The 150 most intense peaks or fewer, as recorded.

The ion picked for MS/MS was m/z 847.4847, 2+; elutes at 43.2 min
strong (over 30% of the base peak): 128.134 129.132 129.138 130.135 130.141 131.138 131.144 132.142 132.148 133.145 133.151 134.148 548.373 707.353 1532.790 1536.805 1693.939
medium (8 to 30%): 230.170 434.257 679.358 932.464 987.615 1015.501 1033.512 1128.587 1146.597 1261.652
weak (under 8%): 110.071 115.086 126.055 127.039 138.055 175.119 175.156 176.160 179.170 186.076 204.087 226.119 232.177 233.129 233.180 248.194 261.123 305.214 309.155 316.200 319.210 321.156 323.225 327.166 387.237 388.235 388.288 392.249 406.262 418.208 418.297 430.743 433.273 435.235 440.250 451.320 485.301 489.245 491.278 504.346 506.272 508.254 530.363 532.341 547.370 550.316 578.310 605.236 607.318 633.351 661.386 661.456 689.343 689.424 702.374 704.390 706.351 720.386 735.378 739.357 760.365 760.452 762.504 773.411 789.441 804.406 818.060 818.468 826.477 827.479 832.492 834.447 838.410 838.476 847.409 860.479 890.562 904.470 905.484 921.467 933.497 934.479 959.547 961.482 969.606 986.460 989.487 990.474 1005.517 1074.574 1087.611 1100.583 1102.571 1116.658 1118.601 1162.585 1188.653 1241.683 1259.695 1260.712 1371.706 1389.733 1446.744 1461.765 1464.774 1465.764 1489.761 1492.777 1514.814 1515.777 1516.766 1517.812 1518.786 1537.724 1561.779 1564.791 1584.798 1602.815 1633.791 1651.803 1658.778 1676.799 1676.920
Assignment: (tmtpro)-EGSEPQTLPK(tmtpro)
Confidence in the match: 99%
Modifications: a TMTpro tag on the N-terminus and a TMTpro tag on K10
Monoisotopic mass: 1692.9543 Da
Precursor error: +0.3 ppm
Share of listed intensity explained: 67%
Bond coverage: 9 of 9
Taxon: Rattus norvegicus
Neutral mass: 1692.955 Da
Residues whose order the peaks leave open: none
Peak identities: y1 (451.320); y2 (548.373); y3 (661.456); y4 (762.504); y5 (890.562); y6 (987.615); y7 (1116.658); y9 (1260.712); b1 (434.257); b2 (491.278); b3 (578.310); b4 (707.353); b5 (804.406); b6 (932.464); b7 (1033.512); b8 (1146.597); y2-H2O (530.363); y6-H2O (969.606); y6-H2O^2+ (485.301); b4-H2O (689.343); b7-H2O (1015.501); b8-H2O (1128.587); a1 (406.262); a3 (550.316); a4 (679.358); a6 (904.470); a7 (1005.517); a8 (1118.601); precursor-H2O^2+ (838.476); int. PQT-H2O (309.155); int. PQT (327.166); int. PQTL (440.250); tag ion (305.214); reporter ion (128.134); reporter ion (129.132); reporter ion (129.138); reporter ion (130.135); reporter ion (130.141); reporter ion (131.138); reporter ion (131.144); reporter ion (132.142); reporter ion (132.148); reporter ion (133.145); reporter ion (133.151); reporter ion (134.148)
Likely co-fragmented peptide: (tmtpro)-QVEQAVQTAPYR [z=2] - y1 (175.119); y3 (435.235); y4 (506.272); b2 (532.341); y5 (607.318); b3 (661.386); y6 (735.378); b4 (789.441); y7 (834.447); b5 (860.479); y8 (905.484); b6 (959.547); b7 (1087.611); y10 (1162.585); b8 (1188.653); b9 (1259.695); y11 (1261.652)

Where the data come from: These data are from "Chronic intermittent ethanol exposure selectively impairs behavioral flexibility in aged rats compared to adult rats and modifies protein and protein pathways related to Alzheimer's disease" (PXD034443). Material from Rattus norvegicus was analysed. Hippocampus homogenized in 8 M urea/HEPES by sonication, reduced with TCEP, alkylated with iodoacetamide, trypsin digested; TMTpro labelled, fractionated, phosphopeptides enriched for phospho runs; analysed on Q Exactive HF. Sample conditions: material: hippocampus; time: aged (70 weeks old at start); tmt mix: ethanol gavage and water gavage rats; fraction: 18. The peptides come from proteins digested with trypsin. Spectra were acquired on Q Exactive HF.